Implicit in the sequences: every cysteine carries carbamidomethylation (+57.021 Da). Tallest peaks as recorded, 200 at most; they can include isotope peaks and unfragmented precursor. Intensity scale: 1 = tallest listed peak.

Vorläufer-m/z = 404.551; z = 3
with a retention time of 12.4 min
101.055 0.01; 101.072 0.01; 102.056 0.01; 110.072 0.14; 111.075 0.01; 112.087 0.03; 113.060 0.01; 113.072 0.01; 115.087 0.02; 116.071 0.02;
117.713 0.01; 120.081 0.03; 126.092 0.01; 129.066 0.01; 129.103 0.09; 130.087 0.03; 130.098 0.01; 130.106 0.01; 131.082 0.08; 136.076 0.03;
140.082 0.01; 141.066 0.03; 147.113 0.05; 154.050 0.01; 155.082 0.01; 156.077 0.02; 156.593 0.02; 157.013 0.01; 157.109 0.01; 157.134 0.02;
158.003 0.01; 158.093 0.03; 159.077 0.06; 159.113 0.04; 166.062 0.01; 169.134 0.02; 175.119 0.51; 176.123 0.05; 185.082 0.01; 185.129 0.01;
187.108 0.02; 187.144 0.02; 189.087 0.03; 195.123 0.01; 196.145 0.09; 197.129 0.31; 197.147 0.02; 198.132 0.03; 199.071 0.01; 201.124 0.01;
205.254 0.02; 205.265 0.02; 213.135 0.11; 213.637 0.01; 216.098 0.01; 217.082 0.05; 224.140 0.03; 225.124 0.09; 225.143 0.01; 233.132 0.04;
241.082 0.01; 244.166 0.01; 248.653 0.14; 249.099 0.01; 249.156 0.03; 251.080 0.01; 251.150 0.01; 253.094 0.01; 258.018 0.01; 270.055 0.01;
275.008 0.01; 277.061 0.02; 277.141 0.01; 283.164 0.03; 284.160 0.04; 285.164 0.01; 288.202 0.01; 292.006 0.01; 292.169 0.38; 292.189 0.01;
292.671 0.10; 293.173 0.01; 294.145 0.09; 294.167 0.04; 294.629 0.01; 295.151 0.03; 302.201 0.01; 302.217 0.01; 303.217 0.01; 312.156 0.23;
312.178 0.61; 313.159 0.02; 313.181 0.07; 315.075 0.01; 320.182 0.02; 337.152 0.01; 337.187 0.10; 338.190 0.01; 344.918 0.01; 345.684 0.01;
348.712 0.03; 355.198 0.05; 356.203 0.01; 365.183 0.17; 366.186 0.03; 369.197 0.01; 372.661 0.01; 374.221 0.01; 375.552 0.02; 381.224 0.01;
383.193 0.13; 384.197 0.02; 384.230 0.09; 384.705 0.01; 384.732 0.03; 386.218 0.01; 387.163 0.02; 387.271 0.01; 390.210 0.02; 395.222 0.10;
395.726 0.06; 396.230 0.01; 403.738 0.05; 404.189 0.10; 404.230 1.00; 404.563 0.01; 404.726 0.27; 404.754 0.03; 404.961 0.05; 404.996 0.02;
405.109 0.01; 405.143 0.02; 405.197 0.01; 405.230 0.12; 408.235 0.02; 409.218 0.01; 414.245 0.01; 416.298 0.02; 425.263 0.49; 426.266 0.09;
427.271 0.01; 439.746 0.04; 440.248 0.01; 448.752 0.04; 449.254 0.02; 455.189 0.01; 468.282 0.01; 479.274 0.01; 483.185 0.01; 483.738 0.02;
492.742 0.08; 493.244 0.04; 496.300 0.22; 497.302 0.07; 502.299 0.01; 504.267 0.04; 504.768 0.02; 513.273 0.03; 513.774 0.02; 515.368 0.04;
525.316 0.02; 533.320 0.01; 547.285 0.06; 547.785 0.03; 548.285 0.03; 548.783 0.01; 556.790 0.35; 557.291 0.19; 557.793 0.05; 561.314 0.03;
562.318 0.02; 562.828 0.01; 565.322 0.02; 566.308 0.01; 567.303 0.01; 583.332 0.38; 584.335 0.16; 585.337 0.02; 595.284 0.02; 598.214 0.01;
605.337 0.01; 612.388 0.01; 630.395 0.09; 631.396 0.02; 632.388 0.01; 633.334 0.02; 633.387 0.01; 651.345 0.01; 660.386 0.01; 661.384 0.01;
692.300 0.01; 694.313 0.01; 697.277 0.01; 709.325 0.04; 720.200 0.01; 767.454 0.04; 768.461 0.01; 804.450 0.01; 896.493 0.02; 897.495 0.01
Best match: VSEEHDVLRK
Confidence: 99%
Modified residues: none
Formula: C51H86N16O18
Calculated monoisotopic mass: 1210.6306 Da
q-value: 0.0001
Protein: Hematopoietic lineage cell-specific protein (HCLS1, P14317)
Protein's organism: Homo sapiens
Precursor neutral mass: 1210.631 Da
Residues whose order the peaks leave open: none
Fragment annotation: E immonium at 102.056; H immonium at 110.072; H immonium isotope at 111.075; R-NH3 immonium at 112.087; y1-H2O at 129.103; y1-NH3 at 130.087; y1-H2O isotope at 130.106; y1 at 147.113; a2 at 159.113; b2 at 187.108; y2 at 303.217; y6++ at 384.230; y6++ isotope at 384.732; y3 at 416.298; y7-H2O++ at 439.746; y7-H2O++ isotope at 440.248; y7++ at 448.752; y7++ isotope at 449.254; y8-H2O++ at 504.267; y8-H2O++ isotope at 504.768; y8++ at 513.273; y8++ isotope at 513.774; y4 at 515.368; y9++ at 556.790; y9++ isotope at 557.291; y9++ 2nd isotope at 557.793; y5-H2O at 612.388; y5 at 630.395; y5 isotope at 631.396; b6 at 697.277; y6 at 767.454; y6 isotope at 768.461; y7 at 896.493; y7 isotope at 897.495

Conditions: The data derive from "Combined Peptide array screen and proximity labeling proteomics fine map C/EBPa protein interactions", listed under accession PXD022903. The sample originates from Homo sapiens. NB4 cells grown with 1 mM biotin and doxycycline for 24 h, RIPA lysis, neutravidin-agarose pulldown, LysC/trypsin digestion, C18 stage tips; Easy-nLC1200, 2 h C18 gradient, Q Exactive HF-X, DDA top20, label-free quantification. The sample: strain: NB4; material: cells; genotype: BirA* ligase only (control); extract: neutravidin pulldown of biotinylated proteins; method: BioID, label-free DDA, Q Exactive HF-X. Protease for the digest: trypsin. Peptides were fragmented with HCD.